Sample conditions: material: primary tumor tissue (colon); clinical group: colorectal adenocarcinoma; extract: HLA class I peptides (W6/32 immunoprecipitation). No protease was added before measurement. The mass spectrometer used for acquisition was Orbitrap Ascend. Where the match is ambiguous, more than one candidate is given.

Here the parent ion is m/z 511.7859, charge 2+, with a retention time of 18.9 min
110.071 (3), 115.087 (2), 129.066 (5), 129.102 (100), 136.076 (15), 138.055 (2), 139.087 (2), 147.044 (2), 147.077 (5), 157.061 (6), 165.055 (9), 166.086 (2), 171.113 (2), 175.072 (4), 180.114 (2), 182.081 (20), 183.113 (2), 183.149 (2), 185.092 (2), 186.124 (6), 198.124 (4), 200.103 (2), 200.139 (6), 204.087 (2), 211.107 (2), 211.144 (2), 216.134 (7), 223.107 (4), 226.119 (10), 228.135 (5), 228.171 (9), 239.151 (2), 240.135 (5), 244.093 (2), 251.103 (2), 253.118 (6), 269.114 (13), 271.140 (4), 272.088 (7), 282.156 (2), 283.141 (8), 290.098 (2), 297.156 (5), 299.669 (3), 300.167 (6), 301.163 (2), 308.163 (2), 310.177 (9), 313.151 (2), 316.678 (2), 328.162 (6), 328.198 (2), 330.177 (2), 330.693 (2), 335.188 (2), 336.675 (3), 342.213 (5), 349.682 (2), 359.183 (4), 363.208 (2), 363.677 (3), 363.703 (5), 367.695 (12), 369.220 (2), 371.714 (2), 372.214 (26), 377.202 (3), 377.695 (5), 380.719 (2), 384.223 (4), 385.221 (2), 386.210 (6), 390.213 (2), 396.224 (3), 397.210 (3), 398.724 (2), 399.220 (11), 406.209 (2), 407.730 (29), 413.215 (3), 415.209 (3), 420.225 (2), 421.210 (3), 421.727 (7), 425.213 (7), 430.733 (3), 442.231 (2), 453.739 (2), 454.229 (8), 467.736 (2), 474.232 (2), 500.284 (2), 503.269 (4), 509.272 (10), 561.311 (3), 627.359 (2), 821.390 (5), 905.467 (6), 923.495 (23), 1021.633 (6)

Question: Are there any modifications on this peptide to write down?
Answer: The answer is no.

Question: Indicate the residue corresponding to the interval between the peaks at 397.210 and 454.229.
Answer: Between the peaks lies a gap of 57.019, matching glycine (G), for which the residue mass is 57.021.

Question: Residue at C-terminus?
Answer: Tyrosine (Y)

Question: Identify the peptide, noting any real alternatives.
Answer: VKNLNGKSY - 99%

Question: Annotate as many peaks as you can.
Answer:
  136.08 Y immonium
  182.08 y1+
  211.14 b2-NH3+
  228.17 b2+
  251.10 y2-H2O+
  269.11 y2+
  342.21 b3+
  369.22 b7-NH3++
  397.21 y3+
  453.74 y8-NH3++
  454.23 y4+
  503.27 p-NH3++
  923.50 y8+

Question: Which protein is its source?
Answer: Calcyclin-binding protein (CACYBP, Q9HB71), residues 117 to 125.

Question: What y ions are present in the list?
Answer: y1, y2, y3, y4 and y8.

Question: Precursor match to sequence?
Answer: The error is +1.6 ppm relative to the theoretical m/z of 511.7851.